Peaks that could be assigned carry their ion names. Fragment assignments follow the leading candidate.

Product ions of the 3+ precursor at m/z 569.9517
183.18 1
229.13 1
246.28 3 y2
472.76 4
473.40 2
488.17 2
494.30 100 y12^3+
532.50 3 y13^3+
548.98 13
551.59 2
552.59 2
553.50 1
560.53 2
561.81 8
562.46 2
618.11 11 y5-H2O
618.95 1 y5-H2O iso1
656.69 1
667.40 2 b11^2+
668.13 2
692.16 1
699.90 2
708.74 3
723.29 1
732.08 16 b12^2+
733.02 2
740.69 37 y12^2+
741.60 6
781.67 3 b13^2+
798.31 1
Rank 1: LDPAKRDEFM[Oxidation]NEVK
Estimated probability: 0.99
Elemental formula: C73H118N20O25S
Calculated mass: 1706.8298 Da
Precursor error: +2.0 ppm
Bond coverage: 5 of 13
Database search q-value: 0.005
Protein's organism: Magallana gigas
Measured neutral mass: 1706.833 Da
Order not fixed by the main ion series: P3-N11

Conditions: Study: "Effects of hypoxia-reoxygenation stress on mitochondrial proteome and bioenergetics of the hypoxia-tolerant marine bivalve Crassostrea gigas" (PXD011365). Biological source: Magallana gigas. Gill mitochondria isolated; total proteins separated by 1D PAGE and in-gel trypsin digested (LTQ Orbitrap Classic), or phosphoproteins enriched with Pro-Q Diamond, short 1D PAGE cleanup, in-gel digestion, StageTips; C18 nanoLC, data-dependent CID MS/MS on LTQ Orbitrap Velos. Recorded for this sample: material: gill mitochondria. The enzyme used for digestion was trypsin. For these spectra the fragmentation method was CID. Fragment tolerance: 0.5 m/z.